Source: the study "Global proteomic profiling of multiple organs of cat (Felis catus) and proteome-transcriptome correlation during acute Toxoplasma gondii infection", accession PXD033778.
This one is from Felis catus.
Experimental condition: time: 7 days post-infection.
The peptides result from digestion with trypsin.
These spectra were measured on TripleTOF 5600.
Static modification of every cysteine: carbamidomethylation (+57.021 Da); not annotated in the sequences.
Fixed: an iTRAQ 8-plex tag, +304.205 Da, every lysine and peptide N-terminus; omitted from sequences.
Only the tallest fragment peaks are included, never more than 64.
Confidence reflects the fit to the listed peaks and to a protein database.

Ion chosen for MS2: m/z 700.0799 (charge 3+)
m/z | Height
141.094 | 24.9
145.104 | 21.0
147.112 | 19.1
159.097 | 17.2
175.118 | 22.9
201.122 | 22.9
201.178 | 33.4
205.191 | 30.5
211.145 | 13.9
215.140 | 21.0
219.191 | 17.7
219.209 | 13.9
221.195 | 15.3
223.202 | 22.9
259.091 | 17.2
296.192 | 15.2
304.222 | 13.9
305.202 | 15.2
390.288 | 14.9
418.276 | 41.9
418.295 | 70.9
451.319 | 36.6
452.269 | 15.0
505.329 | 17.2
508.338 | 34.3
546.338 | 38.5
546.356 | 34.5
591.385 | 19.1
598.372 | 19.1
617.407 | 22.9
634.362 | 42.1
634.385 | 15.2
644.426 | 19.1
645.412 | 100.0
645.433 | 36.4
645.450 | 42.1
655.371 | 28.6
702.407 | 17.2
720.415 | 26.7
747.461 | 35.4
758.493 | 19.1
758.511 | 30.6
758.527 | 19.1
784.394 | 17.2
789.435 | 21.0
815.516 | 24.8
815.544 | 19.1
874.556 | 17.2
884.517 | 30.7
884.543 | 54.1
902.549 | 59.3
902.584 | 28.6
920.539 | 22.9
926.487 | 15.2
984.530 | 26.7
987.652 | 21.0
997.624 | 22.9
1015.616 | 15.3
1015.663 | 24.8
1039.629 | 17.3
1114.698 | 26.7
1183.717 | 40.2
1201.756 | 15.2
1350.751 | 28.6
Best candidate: IQVLGSLVSLEM[Oxidation]GK [0.99]
Modifications: oxidation on M12; Chemical formula: C79[13C]14H164N22[15N]2O27S; Calculated mass: 2097.2329 Da; Mass error: -7.1 ppm; Share of listed intensity explained: 37%; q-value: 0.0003; Species: Felis catus; Residues whose order the peaks leave open: L10-E11
Fragment assignments: 451.319 y1, 508.338 y2, 655.371 y3, 984.530 y6, 418.295 b1, 546.356 b2, 645.433 b3, 758.511 b4, 815.516 b5, 902.549 b6, 1015.663 b7, 1114.698 b8, 1201.756 b9, 720.415 y4-CH4SO, 920.539 y6-CH4SO, 884.543 b6-H2O, 997.624 b7-H2O, 1183.717 b9-H2O, 987.652 a7